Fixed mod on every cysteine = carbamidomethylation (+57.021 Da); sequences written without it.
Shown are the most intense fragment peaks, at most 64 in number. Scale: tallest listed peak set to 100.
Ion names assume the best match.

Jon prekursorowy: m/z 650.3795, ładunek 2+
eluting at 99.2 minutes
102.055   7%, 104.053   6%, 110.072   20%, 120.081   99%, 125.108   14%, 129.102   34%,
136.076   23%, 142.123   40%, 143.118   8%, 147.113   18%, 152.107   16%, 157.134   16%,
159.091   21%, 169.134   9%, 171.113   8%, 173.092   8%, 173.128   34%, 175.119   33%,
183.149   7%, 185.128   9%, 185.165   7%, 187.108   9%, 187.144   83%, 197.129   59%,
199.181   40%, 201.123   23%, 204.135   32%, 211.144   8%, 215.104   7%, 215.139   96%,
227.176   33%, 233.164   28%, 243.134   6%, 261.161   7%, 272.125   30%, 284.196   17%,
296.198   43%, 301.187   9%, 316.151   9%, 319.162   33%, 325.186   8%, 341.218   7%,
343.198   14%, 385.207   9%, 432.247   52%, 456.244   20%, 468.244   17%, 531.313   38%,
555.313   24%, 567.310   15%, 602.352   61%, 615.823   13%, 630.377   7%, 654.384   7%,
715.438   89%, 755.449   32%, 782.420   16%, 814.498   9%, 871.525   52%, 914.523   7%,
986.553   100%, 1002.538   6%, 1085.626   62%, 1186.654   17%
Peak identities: 147.11 (y1), 204.14 (y2), 319.16 (y3), 432.25 (y4), 531.31 (y5), 602.35 (y6), 715.44 (y7), 814.50 (y8), 871.53 (y9), 986.55 (y10), 1085.63 (y11), 215.14 (b2), 129.10 (y1-H2O), 187.11 (y2-NH3), 197.13 (b2-H2O), 296.20 (b3-H2O), 468.24 (b5-H2O), 567.31 (b6-H2O), 187.14 (a2), 143.12 (internal-AV-CO), 157.13 (internal-IA-CO), 171.11 (internal-AV), 173.13 (internal-TV-CO), 185.13 (internal-IA), 201.12 (internal-TV), 215.10 (internal-VD), 272.13 (internal-VDG), 284.20 (internal-VIA), 316.15 (internal-TVD), 341.22 (internal-GVIA), 385.21 (internal-DGVI)
Proposed sequence: LTVDGVIAVIDGK (prob. 99%)
Theoretical neutral mass: 1298.7446 Da; Cleavages seen: 11 of 12; Precursor neutral mass: 1298.744 Da; Order taken from the database: L1-T2

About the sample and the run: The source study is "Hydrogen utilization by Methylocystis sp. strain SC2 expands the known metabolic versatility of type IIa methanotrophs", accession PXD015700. This one is from Methylocystis hydrogenophila. Sample conditions: strain: SC2; material: cells. The proteins underwent trypsin digestion. Mass spectrometer used: Q Exactive.